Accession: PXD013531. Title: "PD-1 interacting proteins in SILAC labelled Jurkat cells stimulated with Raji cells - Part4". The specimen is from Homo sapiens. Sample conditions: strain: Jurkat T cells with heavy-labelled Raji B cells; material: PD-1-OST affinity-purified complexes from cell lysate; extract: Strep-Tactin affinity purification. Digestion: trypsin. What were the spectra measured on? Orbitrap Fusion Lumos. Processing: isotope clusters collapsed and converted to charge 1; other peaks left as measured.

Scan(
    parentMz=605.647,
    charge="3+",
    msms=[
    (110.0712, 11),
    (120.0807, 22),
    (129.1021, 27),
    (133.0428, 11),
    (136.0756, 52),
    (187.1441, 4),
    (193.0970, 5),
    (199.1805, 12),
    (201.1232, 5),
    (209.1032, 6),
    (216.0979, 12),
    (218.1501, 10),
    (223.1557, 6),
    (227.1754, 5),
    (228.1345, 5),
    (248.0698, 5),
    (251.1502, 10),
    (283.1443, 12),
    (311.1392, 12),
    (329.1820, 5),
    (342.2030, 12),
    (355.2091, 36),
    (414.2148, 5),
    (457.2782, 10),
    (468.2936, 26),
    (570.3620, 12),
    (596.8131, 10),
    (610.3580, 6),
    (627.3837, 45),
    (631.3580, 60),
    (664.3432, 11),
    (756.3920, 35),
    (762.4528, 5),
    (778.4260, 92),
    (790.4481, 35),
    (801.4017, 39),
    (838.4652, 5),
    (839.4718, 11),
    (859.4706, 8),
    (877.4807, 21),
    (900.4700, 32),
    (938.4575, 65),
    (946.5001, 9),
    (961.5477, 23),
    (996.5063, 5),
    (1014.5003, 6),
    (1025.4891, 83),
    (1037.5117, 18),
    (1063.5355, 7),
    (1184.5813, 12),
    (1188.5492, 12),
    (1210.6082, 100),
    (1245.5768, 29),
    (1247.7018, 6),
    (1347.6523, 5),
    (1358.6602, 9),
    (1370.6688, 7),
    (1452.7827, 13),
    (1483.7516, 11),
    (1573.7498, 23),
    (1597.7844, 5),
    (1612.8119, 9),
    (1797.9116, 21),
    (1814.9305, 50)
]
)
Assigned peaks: 110.0712 = Imm-H | 120.0807 = Imm-F | 129.1021 = y1-H2O | 133.0428 = Imm-C(cam) | 136.0756 = Imm-Y | 201.1232 = y2-NH3 | 209.1032 = internal HA | 216.0979 = internal SQ | 218.1501 = y2 | 223.1557 = internal IH-CO | 248.0698 = internal SC[Carbamidomethyl] | 251.1502 = internal IH | 283.1443 = internal FY-CO | 311.1392 = internal FY | 329.1820 = internal ISQ | 355.2091 = y3 | 414.2148 = internal YIH | 457.2782 = b4 | 468.2936 = y4 | 570.3620 = b5 | 610.3580 = b6-NH3 | 627.3837 = b6 | 631.3580 = y5 | 762.4528 = a7 | 778.4260 = y6 | 790.4481 = b7 | 859.4706 = b8-H2O | 877.4807 = b8 | 938.4575 = y7 | 1025.4891 = y8 | 1037.5117 = b9 | 1184.5813 = b10 | 1188.5492 = y9 | 1245.5768 = y10 | 1347.6523 = b11 | 1358.6602 = y11 | 1573.7498 = y13 | 1597.7844 = b13 | 1814.9305 = prec
Ranking:
- KISQLGYSC[Carbamidomethyl]FYIHAK	near certain
Share of listed intensity explained: 69%
Protein match: Probable ATP-dependent RNA helicase DDX6 (DDX6, P26196)
Protein's organism: Homo sapiens
Order taken from the database: K1-I2, S3-Q4, A14-K15